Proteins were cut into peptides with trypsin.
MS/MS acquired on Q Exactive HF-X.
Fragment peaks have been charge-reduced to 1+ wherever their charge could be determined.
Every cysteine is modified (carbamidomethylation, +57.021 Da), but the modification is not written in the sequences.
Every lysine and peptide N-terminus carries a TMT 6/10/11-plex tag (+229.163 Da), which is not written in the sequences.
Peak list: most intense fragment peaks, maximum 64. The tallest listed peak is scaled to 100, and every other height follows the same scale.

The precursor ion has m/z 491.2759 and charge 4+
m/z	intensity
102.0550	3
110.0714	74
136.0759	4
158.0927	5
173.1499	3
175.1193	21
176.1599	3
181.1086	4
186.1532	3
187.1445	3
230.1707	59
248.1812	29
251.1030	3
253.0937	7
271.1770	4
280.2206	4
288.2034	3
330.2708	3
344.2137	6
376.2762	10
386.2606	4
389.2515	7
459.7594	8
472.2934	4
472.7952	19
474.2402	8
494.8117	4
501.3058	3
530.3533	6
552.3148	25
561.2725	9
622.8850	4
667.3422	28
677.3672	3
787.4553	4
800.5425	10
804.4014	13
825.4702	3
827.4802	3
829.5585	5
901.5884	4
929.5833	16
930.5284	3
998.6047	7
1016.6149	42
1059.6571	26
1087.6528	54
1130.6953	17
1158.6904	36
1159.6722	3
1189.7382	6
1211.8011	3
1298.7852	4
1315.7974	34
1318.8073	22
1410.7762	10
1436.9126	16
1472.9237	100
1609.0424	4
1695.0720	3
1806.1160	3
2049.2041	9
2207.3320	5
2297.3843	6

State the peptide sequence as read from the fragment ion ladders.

Neutral precursor mass: 1961.074 Da, from m/z 491.2759 at charge 4+.

Start at 19.018 (water plus a proton) and follow the y series from the C-terminus:
y1 175.1193: +156.1015 = R
y2 288.2034: +113.0841 = L/I
y3 389.2515: +101.0481 = T
y4 552.3148: +163.0633 = Y
y5 667.3422: +115.0274 = D
y6 804.4014: +137.0592 = H
Step from the final y ion to the whole peptide (MH+): 1157.68 = an unassigned stretch

Reading from the N-terminal end, the b series starts at a proton (1.007):
b1 344.2137: +343.2064 = N with the terminal +229.16
b3 800.5425: +456.3288 = possibly K(+229.16) + V
b4 929.5833: +129.0408 = E
b5 1016.6149: +87.0316 = S
b6 1087.6528: +71.0379 = A
b7 1158.6904: +71.0376 = A
b9 1410.7762: +252.0858 = possibly D + H

So far the sequence reads N<gap 456.3288>ESAAHDYTLR, with masses in place of the unread parts. I and L are not distinguished.

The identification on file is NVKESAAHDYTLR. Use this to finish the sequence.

456.3288 = VK[TMT6plex] (calculated 456.326)
The whole peptide comes to 1961.074 Da, against 1961.074 measured.

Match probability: 0.99
Peak labels:
- y1, 175.1193
- y2, 288.2034
- y3, 389.2515
- y4, 552.3148
- y5, 667.3422
- y6, 804.4014
- b1, 344.2137
- b3, 800.5425
- b4, 929.5833
- b5, 1016.6149
- b6, 1087.6528
- b7, 1158.6904
- b9, 1410.7762
- y1-NH3, 158.0927
- y2-NH3, 271.1770
- b5-H2O, 998.6047
- a4, 901.5884
- a6, 1059.6571
- a7, 1130.6953
- internal HD, 253.0937
- imm E, 102.0550
- imm H, 110.0714
- imm Y, 136.0759
- intact tag, 230.1707